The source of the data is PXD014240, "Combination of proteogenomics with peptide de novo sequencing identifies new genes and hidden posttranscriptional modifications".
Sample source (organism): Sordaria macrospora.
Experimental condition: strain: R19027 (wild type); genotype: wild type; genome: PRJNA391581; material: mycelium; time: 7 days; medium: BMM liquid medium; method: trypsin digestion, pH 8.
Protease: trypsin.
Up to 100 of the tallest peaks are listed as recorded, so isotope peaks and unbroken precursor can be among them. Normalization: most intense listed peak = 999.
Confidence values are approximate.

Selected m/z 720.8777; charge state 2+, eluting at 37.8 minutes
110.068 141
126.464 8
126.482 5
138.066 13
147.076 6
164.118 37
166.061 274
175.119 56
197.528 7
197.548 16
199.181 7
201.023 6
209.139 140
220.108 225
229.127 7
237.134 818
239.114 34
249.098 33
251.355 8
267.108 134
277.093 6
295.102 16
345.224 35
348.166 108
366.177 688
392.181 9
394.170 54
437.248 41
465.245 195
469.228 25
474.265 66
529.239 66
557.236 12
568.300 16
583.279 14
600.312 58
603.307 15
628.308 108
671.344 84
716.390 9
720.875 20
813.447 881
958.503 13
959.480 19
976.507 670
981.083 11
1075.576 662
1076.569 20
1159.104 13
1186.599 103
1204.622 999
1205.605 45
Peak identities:
175.119	y_1
209.139	a_2
229.127	y_2-NH3
237.134	b_2
239.114	int. HE-CO
249.098	int. HE-H2O
267.108	int. HE
345.224	y_3
348.166	b_3-H2O
366.177	b_3
392.181	int. EVY
437.248	a_4
465.245	b_4
469.228	int. PLEE
474.265	y_4
529.239	int. HEVY
568.300	int. PLEEV
600.312	a_5
603.307	y_5
628.308	b_5
671.344	y_11^2+
716.390	y_6
720.875	p^2+
813.447	y_7
958.503	y_8-H2O
959.480	y_8-NH3
976.507	y_8
1075.576	y_9
1186.599	y_10-H2O
1204.622	y_10
Call: VHEVYPLEEVAR - firm, 99%
PTMs: none; Molecular formula: C65H101N17O20; Calculated mass: 1439.7409 Da; Precursor mass error: -0.0 ppm; Cleavages seen: 10 of 11; Protein: Probable quinone oxidoreductase (SMACR_01165, A0A8S8ZBI7); Protein positions: 308-319; Observed mass: 1439.741 Da